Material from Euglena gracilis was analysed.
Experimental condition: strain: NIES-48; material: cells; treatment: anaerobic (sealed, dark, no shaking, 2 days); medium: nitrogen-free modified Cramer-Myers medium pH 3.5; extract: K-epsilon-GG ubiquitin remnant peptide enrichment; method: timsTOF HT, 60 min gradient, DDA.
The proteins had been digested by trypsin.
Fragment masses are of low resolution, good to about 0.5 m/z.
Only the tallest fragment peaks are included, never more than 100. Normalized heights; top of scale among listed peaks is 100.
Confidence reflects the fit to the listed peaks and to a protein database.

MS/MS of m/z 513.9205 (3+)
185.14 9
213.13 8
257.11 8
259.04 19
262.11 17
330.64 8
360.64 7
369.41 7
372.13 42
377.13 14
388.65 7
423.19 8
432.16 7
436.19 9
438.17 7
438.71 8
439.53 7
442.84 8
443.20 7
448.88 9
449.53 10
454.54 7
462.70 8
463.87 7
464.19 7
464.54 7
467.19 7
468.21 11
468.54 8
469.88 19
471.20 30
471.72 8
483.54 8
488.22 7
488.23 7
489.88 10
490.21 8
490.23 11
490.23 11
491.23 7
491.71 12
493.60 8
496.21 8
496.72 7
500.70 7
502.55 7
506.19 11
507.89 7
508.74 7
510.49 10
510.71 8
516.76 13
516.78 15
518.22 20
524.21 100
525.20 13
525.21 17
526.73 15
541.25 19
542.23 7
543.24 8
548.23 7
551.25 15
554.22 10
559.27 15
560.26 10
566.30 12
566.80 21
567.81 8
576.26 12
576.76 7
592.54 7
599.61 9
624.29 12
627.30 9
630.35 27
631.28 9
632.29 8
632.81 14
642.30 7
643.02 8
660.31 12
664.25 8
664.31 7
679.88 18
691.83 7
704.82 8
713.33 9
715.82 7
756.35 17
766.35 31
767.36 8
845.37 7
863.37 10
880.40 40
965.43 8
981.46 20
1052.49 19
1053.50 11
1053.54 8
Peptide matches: {"QM[+15.9949]IVATNK[+114.0429]FDDK": "high"}
Error: -0.1 ppm | Intensity explained: 44% | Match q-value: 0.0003 | Observed mass: 1538.740 Da | Order not shown by the fragments: Q1-M2, D11-K12
Fragment ions: b(2)-NH3 259.04 | y(2) 262.11 | b(6)^2 330.64 | b(3)-NH3 372.13 | y(3) 377.13 | b(4)-NH3 or y(11)^3 471.20 | b(4) 488.22 | y(7)^2 491.71 | y(4)-H2O 506.19 | b(8)^2 508.74 | y(4) 524.21 | y(4) iso1 525.20 | y(8)^2 526.73 | b(5)-H2O 541.25 | b(5) 559.27 | y(9)^2 576.26 | y(10)^2 632.81 | b(6)-H2O 642.30 | b(6) 660.31 | b(7)-H2O 756.35 | y(5) 766.35 | y(5) iso1 767.36 | y(6)-NH3 863.37 | y(6) 880.40 | y(7) 981.46 | y(8) 1052.49 | y(8) iso1 1053.50